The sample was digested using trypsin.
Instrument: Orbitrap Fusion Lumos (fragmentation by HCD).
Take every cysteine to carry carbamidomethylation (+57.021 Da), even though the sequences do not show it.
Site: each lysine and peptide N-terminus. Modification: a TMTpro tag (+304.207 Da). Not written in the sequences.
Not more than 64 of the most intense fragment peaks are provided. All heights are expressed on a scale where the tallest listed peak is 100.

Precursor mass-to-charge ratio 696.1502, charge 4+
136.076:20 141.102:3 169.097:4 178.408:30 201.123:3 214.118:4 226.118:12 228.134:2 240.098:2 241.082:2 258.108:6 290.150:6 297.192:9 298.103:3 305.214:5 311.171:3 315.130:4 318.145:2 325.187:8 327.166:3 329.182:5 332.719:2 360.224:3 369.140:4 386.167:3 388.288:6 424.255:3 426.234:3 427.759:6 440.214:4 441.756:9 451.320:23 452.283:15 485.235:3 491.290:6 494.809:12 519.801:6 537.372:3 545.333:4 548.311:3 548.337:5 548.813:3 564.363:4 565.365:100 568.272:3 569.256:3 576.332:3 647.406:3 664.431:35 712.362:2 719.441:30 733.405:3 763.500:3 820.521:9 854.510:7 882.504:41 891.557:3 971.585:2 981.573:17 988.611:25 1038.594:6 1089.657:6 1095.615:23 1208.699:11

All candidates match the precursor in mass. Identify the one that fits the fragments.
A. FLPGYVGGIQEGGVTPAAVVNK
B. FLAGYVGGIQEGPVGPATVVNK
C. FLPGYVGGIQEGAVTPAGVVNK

C, namely FLPGYVGGIQEGAVTPAGVVNK.

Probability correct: 99%
Peak identities: immonium Y = 136.076 | internal-PA-28 = 141.102 | internal-PA = 169.097 | internal-VT = 201.123 | internal-VN = 214.118 | internal-PAG = 226.118 | internal-GGI = 228.134 | internal-QE-18 = 240.098 | internal-QE = 258.108 | whole tag = 305.214 | internal-QEG = 315.130 | internal-PGY = 318.145 | internal-PAGV = 325.187 | internal-TPAG = 327.166 | internal-GAVT = 329.182 | y3^2 = 332.719 | internal-QEGA = 386.167 | internal-PAGVV = 424.255 | y1 = 451.320 | b1 = 452.283 | y7^2 = 494.809 | a2 = 537.372 | y8^2 = 545.333 | y2-17 = 548.337 | b2 = 565.365 | y3-17 = 647.406 | y3 = 664.431 | b4 = 719.441 | y4 = 763.500 | y5 = 820.521 | a5 = 854.510 | b5 = 882.504 | y6 = 891.557 | y7-17 = 971.585 | b6 = 981.573 | y7 = 988.611 | b7 = 1038.594 | y8 = 1089.657 | b8 = 1095.615 | b9 = 1208.699